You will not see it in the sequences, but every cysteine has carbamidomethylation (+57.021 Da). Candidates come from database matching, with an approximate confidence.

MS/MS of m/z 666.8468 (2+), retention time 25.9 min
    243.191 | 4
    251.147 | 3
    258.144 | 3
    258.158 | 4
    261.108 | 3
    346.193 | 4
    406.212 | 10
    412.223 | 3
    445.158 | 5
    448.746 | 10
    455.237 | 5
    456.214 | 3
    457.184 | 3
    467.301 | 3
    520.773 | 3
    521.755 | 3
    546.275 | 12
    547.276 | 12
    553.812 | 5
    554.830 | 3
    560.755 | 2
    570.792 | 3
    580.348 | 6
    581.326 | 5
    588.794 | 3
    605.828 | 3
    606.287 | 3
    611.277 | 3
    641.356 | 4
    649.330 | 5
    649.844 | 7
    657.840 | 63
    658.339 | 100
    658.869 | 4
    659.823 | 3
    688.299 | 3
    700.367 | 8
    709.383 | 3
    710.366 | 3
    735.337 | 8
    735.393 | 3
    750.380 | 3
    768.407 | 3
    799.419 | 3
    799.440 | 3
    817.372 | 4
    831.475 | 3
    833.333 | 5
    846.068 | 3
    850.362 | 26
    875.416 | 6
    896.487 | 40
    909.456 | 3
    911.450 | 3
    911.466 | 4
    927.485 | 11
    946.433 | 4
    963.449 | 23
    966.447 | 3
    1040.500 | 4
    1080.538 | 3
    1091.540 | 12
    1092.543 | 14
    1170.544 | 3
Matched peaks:
258.144 → y2-NH3
406.212 → y3
445.158 → int(DEAE)
455.237 → b8-H2O²⁺
546.275 → y9²⁺
580.348 → b5-H2O
581.326 → b5-NH3
606.287 → y5
657.840 → p-H2O²⁺
658.339 → p-NH3²⁺
709.383 → b6-H2O
710.366 → b6-NH3
735.337 → y6
833.333 → y7-NH3
850.362 → y7
927.485 → b8
946.433 → y8-NH3
963.449 → y8
1040.500 → b9-H2O
1091.540 → y9
1092.543 → y9 isotope
Likeliest peptide: QIKLDEAEMQK (confidence 99%)
Elemental formula: C56H97N15O20S; Monoisotopic mass: 1331.6755 Da; Intensity explained: 62%; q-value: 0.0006; Neutral mass: 1331.679 Da

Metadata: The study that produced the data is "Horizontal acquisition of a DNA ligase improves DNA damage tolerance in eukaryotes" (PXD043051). The sample material stems from Adineta vaga. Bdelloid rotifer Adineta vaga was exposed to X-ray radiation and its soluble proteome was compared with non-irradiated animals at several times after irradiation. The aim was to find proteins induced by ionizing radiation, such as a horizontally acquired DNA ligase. Conditions of this sample: material: whole animal soluble protein extract. Proteins were cut into peptides with trypsin. MS used: timsTOF Pro.